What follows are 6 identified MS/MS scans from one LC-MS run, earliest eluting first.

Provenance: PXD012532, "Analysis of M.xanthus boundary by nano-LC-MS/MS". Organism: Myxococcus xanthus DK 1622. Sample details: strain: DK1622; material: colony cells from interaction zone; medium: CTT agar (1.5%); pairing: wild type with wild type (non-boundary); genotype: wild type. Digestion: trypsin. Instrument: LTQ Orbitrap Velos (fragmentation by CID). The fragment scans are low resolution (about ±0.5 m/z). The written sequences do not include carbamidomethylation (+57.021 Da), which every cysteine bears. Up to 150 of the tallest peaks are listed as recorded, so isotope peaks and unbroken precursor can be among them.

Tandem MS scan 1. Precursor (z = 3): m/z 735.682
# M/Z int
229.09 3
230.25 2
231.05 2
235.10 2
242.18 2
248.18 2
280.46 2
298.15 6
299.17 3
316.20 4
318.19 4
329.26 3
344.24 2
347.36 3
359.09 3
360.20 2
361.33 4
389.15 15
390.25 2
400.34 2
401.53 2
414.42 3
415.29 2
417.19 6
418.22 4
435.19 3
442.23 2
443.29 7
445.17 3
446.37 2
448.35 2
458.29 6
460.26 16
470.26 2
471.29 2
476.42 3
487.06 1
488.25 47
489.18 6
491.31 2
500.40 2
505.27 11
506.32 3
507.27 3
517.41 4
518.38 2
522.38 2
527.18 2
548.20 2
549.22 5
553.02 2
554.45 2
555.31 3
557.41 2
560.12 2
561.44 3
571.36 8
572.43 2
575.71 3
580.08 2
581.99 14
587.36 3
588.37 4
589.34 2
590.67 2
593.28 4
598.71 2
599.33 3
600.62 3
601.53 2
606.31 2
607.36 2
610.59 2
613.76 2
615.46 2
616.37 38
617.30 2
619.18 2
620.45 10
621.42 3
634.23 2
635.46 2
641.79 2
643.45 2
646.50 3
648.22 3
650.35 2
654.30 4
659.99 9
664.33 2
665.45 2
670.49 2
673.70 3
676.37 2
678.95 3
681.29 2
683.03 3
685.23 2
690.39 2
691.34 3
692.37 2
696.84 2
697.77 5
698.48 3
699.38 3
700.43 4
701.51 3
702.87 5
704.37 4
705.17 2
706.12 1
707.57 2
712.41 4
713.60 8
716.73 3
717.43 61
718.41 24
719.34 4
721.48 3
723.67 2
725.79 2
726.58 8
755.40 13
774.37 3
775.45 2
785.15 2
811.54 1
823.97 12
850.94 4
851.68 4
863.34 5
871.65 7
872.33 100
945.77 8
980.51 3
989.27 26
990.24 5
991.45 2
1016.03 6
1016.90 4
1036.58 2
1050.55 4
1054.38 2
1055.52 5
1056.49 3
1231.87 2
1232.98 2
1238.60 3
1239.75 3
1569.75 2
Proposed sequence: VESFPHNSTIYRPGDNTDR (prob. 0.98)
Order not fixed by the main ion series: V1-E2, P5-R12, P13-G14, N16-D18
What each peak is: b2 229.09, b3-H2O 298.15, b3 316.20, b4-H2O 445.17, y4-NH3 488.25, y4-NH3 isotope 489.18, y4 505.27, y4 isotope 506.32, y15 3+ 581.99, y5 620.45, y5 isotope 621.42, y17 3+ 659.99, y7 774.37, b15 2+ 850.94, y15 2+ 872.33, y17 2+ 989.27, b18 2+ 1016.03

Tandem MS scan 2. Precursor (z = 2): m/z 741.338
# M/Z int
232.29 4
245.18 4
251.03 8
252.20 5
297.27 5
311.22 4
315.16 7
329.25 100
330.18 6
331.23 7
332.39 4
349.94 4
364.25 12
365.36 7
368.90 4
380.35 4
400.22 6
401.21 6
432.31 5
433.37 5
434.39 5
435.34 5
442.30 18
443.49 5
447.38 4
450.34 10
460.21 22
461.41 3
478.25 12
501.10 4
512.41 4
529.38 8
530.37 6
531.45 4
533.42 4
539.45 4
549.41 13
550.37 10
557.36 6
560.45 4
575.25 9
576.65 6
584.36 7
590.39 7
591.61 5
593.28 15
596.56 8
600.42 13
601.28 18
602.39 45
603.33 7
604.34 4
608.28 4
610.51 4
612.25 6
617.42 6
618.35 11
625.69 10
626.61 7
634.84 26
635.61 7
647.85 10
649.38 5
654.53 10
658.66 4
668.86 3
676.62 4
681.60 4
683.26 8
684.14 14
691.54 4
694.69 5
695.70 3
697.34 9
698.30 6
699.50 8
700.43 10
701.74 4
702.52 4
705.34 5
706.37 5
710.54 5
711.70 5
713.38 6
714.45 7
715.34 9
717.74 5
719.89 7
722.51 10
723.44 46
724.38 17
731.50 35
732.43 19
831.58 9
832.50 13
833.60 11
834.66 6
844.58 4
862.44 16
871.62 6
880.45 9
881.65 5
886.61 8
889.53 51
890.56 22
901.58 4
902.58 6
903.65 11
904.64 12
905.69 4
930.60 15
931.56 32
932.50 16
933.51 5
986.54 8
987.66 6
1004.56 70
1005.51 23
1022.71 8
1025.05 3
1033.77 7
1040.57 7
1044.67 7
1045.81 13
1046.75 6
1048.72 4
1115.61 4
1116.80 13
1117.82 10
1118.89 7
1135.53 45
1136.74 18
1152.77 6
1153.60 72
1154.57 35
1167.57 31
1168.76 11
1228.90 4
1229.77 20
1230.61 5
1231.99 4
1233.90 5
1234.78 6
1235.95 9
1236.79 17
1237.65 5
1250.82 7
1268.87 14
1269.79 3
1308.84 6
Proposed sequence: GGVTYDGTECLPGR (prob. 0.99)
Order not fixed by the main ion series: G1-V3, G13-R14
What each peak is: y2 232.29, b4-H2O 297.27, y3-H2O 311.22, b4 315.16, y3 329.25, y4 442.30, y4 isotope 443.49, a5 450.34, b5-H2O 460.21, b5-H2O isotope 461.41, b5 478.25, b6-H2O 575.25, b6 593.28, y5 602.39, y5 isotope 603.33, y11 2+ 634.84, y6 731.50, y7 832.50, b9-H2O 862.44, b9 880.45, b9 isotope 881.65, y8 889.53, y8 isotope 890.56, y9-H2O 986.54, y9-H2O isotope 987.66, y9 1004.56, y9 isotope 1005.51, b10 1040.57, b11-H2O 1135.53, b11 1153.60, b11 isotope 1154.57, y10 1167.57, y10 isotope 1168.76

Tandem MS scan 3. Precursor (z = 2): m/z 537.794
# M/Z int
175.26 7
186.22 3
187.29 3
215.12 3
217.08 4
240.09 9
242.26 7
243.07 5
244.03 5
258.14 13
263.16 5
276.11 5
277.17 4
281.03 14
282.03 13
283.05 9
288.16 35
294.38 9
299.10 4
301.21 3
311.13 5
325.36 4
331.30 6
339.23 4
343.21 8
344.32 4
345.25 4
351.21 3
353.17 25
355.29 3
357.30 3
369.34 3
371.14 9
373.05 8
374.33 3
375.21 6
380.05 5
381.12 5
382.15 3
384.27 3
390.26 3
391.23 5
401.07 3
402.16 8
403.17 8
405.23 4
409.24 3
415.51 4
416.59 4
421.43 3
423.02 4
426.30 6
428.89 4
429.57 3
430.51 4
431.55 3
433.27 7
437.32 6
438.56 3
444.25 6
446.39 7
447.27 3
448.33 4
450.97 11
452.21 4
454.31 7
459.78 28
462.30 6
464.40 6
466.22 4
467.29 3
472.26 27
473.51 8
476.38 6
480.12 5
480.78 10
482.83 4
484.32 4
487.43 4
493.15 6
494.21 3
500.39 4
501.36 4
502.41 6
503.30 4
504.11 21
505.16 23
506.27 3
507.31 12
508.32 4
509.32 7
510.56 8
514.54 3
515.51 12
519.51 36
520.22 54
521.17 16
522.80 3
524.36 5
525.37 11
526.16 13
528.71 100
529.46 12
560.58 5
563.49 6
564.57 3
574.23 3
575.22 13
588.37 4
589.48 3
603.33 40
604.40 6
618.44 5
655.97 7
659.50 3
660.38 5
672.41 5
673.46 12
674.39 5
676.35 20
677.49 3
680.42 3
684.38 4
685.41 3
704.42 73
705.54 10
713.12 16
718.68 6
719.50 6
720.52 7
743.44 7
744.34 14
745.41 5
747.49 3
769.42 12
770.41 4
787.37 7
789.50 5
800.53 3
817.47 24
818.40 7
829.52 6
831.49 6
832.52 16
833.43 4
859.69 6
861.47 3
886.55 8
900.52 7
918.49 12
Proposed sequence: GVTLTAEDIR (prob. 0.99)
Order not fixed by the main ion series: G1-V2, A6-E7, I9-R10
What each peak is: b3-H2O 240.09, b3 258.14, y2 288.16, a4 343.21, b4-H2O or y6 2+ 353.17, b4 371.14, y3 403.17, b5-H2O 454.31, y8 2+ 459.78, b5 472.26, b6-H2O 525.37, parent-H2O 2+ 528.71, y5 603.33, y5 isotope 604.40, b7 672.41, y6 704.42, y6 isotope 705.54, b8-H2O 769.42, b8-H2O isotope 770.41, b8 787.37, y7 817.47, y7 isotope 818.40, y8 918.49

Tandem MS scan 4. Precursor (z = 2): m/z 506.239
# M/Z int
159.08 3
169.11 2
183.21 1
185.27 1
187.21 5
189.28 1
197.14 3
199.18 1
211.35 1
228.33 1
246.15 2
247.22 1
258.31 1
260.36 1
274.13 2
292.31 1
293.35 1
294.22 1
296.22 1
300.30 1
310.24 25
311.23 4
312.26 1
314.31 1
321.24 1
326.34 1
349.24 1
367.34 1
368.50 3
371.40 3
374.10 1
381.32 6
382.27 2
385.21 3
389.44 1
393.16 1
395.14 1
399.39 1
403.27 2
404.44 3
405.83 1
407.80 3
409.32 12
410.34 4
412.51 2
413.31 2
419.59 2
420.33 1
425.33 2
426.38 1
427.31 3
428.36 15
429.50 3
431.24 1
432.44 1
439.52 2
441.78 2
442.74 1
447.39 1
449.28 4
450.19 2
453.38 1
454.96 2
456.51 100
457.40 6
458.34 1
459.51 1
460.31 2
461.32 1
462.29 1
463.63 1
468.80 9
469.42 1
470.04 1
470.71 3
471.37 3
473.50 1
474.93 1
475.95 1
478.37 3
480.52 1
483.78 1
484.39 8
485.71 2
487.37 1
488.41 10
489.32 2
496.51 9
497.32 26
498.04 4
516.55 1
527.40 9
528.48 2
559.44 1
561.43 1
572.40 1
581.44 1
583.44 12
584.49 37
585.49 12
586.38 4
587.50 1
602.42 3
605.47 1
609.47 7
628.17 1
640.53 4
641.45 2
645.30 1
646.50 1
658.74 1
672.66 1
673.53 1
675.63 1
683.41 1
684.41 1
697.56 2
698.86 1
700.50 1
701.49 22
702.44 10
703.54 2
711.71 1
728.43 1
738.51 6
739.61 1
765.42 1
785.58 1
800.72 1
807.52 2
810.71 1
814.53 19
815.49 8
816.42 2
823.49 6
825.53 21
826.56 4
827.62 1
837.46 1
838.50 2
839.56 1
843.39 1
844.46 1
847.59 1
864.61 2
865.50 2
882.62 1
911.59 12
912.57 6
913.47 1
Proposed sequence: DASELWYK (prob. 0.99)
Order not fixed by the main ion series: D1-A2, Y7-K8
What each peak is: b2-H2O 169.11, b2 187.21, y2 310.24, b4-H2O 385.21, y3-H2O 478.37, y3 496.51, parent-H2O 2+ 497.32, y4 609.47, b6 702.44, b6 isotope 703.54, y5 738.51, y5 isotope 739.61, y6-H2O 807.52, y6 825.53, y6 isotope 826.56

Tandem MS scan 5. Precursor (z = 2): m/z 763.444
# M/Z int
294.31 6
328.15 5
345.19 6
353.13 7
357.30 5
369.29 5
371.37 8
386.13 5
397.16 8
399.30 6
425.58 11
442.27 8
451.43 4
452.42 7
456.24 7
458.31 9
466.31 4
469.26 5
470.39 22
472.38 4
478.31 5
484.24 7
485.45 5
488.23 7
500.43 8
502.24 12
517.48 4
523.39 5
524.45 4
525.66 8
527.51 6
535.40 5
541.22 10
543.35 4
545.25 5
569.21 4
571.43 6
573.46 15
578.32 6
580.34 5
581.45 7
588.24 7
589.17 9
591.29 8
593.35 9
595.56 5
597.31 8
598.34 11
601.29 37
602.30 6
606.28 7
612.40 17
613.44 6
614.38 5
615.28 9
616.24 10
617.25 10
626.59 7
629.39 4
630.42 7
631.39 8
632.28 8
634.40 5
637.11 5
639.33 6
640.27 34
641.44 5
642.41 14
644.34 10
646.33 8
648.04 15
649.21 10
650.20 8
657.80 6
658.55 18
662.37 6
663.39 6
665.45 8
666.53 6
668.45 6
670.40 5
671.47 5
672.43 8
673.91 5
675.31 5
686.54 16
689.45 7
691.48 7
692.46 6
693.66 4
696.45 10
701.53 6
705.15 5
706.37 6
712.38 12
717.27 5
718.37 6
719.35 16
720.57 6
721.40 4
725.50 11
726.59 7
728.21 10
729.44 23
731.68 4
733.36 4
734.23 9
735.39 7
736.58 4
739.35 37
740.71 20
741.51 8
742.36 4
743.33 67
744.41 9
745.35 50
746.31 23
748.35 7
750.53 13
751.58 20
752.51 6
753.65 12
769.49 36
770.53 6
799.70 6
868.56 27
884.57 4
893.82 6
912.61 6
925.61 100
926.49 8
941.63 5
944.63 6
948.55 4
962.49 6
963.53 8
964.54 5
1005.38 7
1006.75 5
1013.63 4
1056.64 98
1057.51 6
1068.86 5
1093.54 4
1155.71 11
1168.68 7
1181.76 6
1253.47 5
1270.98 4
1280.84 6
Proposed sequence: LAADVMGVPTLLVAR (prob. 0.99)
Order not fixed by the main ion series: L1-D4, A14-R15
What each peak is: y3 345.19, b4-H2O 353.13, a5 442.27, y4 458.31, b5 470.39, y5 571.43, b6 601.29, b6 isotope 602.30, b7-H2O 640.27, b7-H2O isotope 641.44, y6 672.43, a8 729.44, b8-H2O 739.35, y7 769.49, y7 isotope 770.53, y8 868.56, y9 925.61, y9 isotope 926.49, y10 1056.64, y10 isotope 1057.51, y11 1155.71, b12 1181.76, b13 1280.84

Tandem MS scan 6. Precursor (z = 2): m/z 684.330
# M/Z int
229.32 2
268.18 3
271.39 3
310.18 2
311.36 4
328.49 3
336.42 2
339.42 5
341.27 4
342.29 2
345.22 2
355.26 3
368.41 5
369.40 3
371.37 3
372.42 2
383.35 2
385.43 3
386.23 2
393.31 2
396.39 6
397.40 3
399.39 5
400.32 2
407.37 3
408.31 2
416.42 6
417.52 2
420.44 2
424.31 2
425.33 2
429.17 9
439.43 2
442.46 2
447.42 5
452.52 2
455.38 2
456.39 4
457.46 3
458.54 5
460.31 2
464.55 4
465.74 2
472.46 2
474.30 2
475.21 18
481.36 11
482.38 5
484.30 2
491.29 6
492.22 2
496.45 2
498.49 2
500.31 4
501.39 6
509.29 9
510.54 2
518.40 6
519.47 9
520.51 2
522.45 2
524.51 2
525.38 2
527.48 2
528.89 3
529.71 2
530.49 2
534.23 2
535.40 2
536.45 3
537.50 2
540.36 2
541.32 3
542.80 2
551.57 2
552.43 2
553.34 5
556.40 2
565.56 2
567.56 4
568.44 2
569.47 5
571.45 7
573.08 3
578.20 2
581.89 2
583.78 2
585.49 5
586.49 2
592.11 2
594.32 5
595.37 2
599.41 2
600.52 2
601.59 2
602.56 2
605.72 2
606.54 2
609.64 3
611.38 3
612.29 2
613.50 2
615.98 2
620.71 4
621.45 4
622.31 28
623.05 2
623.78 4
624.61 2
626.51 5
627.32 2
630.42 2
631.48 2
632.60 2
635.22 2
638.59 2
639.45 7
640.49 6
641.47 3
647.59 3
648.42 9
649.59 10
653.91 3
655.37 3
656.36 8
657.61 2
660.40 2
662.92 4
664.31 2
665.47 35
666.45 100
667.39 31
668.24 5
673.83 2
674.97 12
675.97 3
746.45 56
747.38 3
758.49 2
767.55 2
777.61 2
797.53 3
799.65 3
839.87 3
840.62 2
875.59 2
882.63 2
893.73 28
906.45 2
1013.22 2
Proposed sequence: (-17.03)-QSLYFPEEMLK (prob. 0.85); or something unlisted (prob. 0.15)
Order not fixed by the main ion series: Q1-Y4, E7-K11
What each peak is: b4 475.21, b5 622.31, y5 649.59, y6 746.45, y6 isotope 747.38, y7 893.73